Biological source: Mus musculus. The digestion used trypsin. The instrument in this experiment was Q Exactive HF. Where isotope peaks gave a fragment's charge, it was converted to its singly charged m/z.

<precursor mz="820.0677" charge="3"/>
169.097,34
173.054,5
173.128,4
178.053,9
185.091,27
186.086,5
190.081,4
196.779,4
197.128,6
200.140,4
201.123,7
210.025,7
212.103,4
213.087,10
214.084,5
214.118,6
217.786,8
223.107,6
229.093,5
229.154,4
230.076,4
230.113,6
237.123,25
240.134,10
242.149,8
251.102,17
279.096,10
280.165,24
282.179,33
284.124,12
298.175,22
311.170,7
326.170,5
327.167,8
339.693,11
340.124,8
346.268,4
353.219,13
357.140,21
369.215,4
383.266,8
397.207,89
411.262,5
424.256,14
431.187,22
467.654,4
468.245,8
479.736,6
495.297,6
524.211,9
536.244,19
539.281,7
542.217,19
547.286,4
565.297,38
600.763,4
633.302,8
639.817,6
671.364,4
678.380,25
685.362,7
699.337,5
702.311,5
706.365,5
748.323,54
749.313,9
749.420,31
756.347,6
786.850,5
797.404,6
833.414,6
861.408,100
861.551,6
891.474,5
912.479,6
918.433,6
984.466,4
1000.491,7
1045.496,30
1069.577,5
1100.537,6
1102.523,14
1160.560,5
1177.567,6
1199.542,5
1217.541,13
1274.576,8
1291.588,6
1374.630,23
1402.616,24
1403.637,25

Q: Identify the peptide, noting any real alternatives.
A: DYTRPDLPSGDGQPALDPAIAAAF
Match probability: 99%
Lower-ranked matches: n/a

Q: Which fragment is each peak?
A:
214.12 internal AAA
230.08 internal GDG
237.12 y2+
251.10 a2+
279.10 b2+
280.17 internal LPS-H2O
282.18 internal PAL
284.12 internal DPA
298.18 internal LPS
326.17 internal PDL
353.22 internal PAIA
357.14 internal PSGD
397.21 internal PALD
424.26 internal PAIAA
479.74 b8++
536.24 b4+
542.22 internal PSGDGQ
565.30 internal PALDPA
600.76 b11-NH3++
633.30 b5+
748.32 b6+
833.41 a7+
861.41 b7+
1045.50 b9+
1102.52 b10+
1199.54 b11-H2O+
1217.54 b11+
1274.58 b12+
1374.63 a13+
1402.62 b13+

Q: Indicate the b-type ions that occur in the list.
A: b2, b4, b5, b6, b7, b8, b9, b10, b11, b12 and b13.

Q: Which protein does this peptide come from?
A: Polypyrimidine tract-binding protein 2 (Ptbp2, Q91Z31), residues 271 to 294.

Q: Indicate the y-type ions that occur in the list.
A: y2.

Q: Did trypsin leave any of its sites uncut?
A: Count: 0.